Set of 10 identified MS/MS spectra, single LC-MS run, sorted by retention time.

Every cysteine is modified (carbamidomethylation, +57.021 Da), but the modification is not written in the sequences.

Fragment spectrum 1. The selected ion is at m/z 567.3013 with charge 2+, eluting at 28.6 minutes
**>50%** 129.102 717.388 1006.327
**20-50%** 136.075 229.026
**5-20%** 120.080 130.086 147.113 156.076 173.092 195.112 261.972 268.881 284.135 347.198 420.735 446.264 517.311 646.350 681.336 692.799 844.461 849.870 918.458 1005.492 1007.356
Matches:
- KSANSWLAEK	fairly high
Fragment annotation: 147.113 y_1, 347.198 y_3, 646.350 y_5, 918.458 y_8, 1005.492 y_9, 129.102 y_1-H2O, 130.086 y_1-NH3

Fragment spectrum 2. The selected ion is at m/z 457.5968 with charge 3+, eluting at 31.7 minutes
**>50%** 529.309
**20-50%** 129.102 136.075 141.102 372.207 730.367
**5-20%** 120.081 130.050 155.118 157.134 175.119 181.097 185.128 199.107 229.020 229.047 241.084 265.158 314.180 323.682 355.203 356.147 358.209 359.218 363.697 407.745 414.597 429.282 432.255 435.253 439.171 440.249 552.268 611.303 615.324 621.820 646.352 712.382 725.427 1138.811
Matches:
- KKYEPPVPTRVG	fairly high
Fragment annotation: 432.255 y_4, 529.309 y_5, 265.158 y_5²⁺, 725.427 y_7, 129.102 b_2²⁺, 646.352 b_5, 323.682 b_5²⁺, 372.207 b_6²⁺, 314.180 y_3-NH3, 363.697 b_6-NH3²⁺, 181.097 int. PT-H2O, 199.107 int. PT, 136.075 imm(Y)

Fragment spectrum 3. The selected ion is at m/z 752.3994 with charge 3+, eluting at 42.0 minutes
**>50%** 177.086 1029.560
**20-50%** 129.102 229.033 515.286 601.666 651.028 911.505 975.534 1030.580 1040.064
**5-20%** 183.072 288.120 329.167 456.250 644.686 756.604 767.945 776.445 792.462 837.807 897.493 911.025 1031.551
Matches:
- KTLQRSLSDPKPLSPTAEESA	fairly high
Fragment annotation: 177.086 y_2, 1029.560 b_9, 515.286 b_9²⁺, 776.445 b_14²⁺, 975.534 b_18²⁺, 1040.064 b_19²⁺, 288.120 y_3-H2O, 1031.551 b_19-NH3²⁺

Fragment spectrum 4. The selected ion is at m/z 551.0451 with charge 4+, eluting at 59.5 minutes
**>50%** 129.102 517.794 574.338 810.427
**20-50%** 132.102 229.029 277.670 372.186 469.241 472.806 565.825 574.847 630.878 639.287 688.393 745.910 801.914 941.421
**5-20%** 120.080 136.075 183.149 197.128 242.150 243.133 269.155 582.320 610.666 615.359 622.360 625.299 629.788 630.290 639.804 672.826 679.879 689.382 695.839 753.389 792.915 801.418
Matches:
- KENPIEDDLIFRVGTKGRN	fairly high
Fragment annotation: 517.794 y_9²⁺, 574.338 y_10²⁺, 630.878 y_11²⁺, 688.393 y_12²⁺, 745.910 y_13²⁺, 810.427 y_14²⁺, 610.666 y_16³⁺, 372.186 b_3, 469.241 b_4, 582.320 b_5, 941.421 b_8, 565.825 y_10-NH3²⁺, 622.360 y_11-NH3²⁺, 679.879 y_12-NH3²⁺, 801.418 y_14-H2O²⁺, 801.914 y_14-NH3²⁺, 243.133 int. IE, 120.080 imm(F)

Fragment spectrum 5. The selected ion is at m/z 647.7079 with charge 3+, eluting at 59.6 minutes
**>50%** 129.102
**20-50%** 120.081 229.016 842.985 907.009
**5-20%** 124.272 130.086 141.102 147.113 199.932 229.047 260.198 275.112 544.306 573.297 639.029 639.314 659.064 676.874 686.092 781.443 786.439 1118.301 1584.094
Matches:
- KQISVRGLAGVENVTELK	fairly high
Fragment annotation: 147.113 y_1, 260.198 y_2, 786.439 y_15²⁺, 842.985 y_16²⁺, 907.009 y_17²⁺, 676.874 b_13²⁺, 129.102 y_1-H2O, 130.086 y_1-NH3, 120.081 b_2-H2O²⁺

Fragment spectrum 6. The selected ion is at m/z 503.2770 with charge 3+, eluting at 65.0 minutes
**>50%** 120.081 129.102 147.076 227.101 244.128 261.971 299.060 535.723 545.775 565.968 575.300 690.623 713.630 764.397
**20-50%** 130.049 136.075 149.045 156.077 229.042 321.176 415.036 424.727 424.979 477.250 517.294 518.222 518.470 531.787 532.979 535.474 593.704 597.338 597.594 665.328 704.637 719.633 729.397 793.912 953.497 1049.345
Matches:
- KLEMYVLNPVKSS	fairly high
Fragment annotation: 321.176 y_3, 517.294 y_5, 665.328 b_5, 764.397 b_6, 136.075 imm(Y)

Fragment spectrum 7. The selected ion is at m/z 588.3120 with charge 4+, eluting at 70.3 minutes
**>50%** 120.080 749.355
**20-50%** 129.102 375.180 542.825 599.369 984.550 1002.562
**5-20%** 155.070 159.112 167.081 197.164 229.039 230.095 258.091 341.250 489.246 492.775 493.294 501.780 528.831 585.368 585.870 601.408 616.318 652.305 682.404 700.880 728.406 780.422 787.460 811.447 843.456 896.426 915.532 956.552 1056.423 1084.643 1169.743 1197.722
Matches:
- KIASASRVTAVIPCFPYARQD	fairly high
Fragment annotation: 489.246 y_4, 652.305 y_5, 749.355 y_6, 375.180 y_6²⁺, 896.426 y_7, 493.294 b_10²⁺, 1084.643 b_11, 542.825 b_11²⁺, 1197.722 b_12, 599.369 b_12²⁺, 230.095 int. PC-CO, 258.091 int. PC, 616.318 int. PYARQ, 120.080 imm(F)

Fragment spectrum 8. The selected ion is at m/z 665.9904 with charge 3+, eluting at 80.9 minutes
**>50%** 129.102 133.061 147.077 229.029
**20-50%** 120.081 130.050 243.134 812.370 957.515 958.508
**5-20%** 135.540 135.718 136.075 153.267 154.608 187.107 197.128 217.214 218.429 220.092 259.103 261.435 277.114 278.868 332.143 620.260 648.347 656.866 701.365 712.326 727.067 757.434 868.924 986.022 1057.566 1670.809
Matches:
- KMNRSQFEELCAELLQ	fairly high
Fragment annotation: 147.077 y_1, 712.326 b_11²⁺, 812.370 b_13²⁺, 868.924 b_14²⁺, 130.050 y_1-NH3, 243.134 y_2-NH3, 120.081 imm(F)

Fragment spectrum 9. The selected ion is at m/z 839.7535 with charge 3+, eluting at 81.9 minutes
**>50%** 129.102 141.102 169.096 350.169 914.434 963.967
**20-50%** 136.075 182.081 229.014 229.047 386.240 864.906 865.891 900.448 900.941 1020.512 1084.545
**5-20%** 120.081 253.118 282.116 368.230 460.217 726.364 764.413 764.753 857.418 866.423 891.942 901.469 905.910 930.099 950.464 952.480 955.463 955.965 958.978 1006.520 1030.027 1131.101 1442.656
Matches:
- KAVSPENMVTFSENHGVVIQPAY	fairly high
Fragment annotation: 182.081 y_1, 253.118 y_2, 350.169 y_3, 386.240 b_4, 726.364 b_7, 857.418 b_8, 864.906 b_16²⁺, 914.434 b_17²⁺, 963.967 b_18²⁺, 1020.512 b_19²⁺, 1084.545 b_20²⁺, 460.217 y_4-H2O, 141.102 b_3-H2O²⁺, 368.230 b_4-H2O, 905.910 b_17-NH3²⁺, 955.463 b_18-NH3²⁺, 169.096 int. PA, 120.081 imm(F), 136.075 imm(Y), 955.965 b_18-NH3²⁺ isotope

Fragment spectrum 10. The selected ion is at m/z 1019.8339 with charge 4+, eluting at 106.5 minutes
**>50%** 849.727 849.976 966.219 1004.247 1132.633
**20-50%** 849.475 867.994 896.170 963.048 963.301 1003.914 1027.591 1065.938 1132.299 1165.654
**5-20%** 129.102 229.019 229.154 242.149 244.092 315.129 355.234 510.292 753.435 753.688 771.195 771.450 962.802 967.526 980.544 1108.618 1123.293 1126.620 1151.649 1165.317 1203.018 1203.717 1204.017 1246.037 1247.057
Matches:
- KPVVQTTGNARIVQELPQLLDARSAPLIADQAVLQLLP	fairly high
Fragment annotation: 229.154 y_2, 867.994 b_16²⁺, 980.544 b_18²⁺, 896.170 b_25³⁺, 966.219 b_27³⁺, 1003.914 b_28³⁺, 1027.591 b_29³⁺, 1065.938 b_30³⁺, 1108.618 b_31³⁺, 1132.299 b_32³⁺, 1165.317 b_33³⁺, 1203.018 b_34³⁺, 315.129 int. ADQ, 355.234 int. QLL, 510.292 int. PLIAD, 1004.247 b_28³⁺ isotope, 1132.633 b_32³⁺ isotope, 1165.654 b_33³⁺ isotope

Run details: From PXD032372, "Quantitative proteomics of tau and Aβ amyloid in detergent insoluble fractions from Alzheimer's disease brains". organism=Homo sapiens. The sample: material: frontal cortex; clinical group: Alzheimer's disease. Proteins were digested with Lys-N. MS/MS on Orbitrap Eclipse, fragmentation by HCD.